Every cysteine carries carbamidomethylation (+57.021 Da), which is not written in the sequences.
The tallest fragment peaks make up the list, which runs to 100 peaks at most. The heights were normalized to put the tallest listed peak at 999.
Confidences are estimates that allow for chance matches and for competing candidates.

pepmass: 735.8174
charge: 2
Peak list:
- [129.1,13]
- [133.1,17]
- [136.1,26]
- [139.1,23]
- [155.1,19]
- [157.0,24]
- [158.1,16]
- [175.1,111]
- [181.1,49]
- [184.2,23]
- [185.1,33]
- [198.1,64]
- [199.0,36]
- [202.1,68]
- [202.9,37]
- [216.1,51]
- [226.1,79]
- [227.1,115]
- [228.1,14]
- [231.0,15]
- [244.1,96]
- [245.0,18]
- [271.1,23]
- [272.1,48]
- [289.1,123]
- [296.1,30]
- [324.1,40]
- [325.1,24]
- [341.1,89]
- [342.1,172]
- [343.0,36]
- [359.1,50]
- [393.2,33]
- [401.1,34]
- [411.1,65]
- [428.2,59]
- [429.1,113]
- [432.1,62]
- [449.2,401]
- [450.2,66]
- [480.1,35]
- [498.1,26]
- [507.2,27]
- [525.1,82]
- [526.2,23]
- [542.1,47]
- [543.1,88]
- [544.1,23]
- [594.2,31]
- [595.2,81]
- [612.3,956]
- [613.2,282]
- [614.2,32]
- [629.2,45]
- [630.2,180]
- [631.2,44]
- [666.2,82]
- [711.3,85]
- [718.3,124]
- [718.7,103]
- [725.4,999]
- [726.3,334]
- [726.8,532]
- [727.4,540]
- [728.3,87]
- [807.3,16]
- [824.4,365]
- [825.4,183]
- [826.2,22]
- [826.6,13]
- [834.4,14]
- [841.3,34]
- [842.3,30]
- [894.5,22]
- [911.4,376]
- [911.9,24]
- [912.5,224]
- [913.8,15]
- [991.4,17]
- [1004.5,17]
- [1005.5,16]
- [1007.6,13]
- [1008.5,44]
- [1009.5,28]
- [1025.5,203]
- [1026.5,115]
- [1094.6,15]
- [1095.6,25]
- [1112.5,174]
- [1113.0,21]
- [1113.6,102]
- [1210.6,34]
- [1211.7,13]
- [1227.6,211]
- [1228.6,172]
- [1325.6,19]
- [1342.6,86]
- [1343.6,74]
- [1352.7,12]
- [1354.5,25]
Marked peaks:
  136.1 imm(Y)
  175.1 y1
  216.1 a2
  226.1 b2-H2O
  227.1 b2-NH3
  244.1 b2
  271.1 y2-H2O
  272.1 y2-NH3
  289.1 y2
  341.1 b3-H2O
  342.1 b3-NH3
  359.1 b3
  428.2 b4-H2O
  429.1 b4-NH3
  432.1 y3-NH3
  449.2 y3
  450.2 y3 isotope
  542.1 b5-H2O
  543.1 b5-NH3
  544.1 b5-NH3 isotope
  594.2 y4-H2O
  595.2 y4-NH3
  612.3 y4
  613.2 y4 isotope
  629.2 b6-H2O
  630.2 b6-NH3
  631.2 b6-NH3 isotope
  725.4 y5
  726.3 y5 isotope
  726.8 precursor-H2O 2+
  824.4 y6
  825.4 y6 isotope
  841.3 b8-H2O
  894.5 y7-NH3
  911.4 y7
  1008.5 y8-NH3
  1009.5 y8-NH3 isotope
  1025.5 y8
  1026.5 y8 isotope
  1095.6 y9-NH3
  1112.5 y9
  1210.6 y10-NH3
  1211.7 y10-NH3 isotope
  1227.6 y10
  1228.6 y10 isotope
  1342.6 y11
  1343.6 y11 isotope
Match: QDDSNSVLYCNR
Confidence: secure, 99%
Other contenders: nothing close
Modified residues: only the fixed ones
Chemical formula: C58H91N19O24S
Calculated monoisotopic mass: 1469.6205 Da
Share of listed intensity explained: 74%
Protein match: Inactive TPR repeat-containing thioredoxin TTL3 (TTL3, Q9SIN1)
Position in protein: 487-498
Protein's organism: Arabidopsis thaliana
Stretches of unproven order: none

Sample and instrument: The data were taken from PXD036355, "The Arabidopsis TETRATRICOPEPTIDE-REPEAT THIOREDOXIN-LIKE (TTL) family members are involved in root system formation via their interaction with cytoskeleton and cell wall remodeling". The material is from Arabidopsis thaliana. The study examines how TTL3 and related TTL family members in Arabidopsis control lateral root formation, brassinosteroid response and cell wall properties. For proteomics, TTL3-GFP complexes were immunoprecipitated from seedlings and compared with free GFP controls to identify interacting proteins. Sample details: material: seedlings (2-week-old); extract: anti-GFP immunoprecipitate. The protease here was trypsin. Note that the instrument was Orbitrap Fusion. Fragment m/z values are accurate only to about 0.5.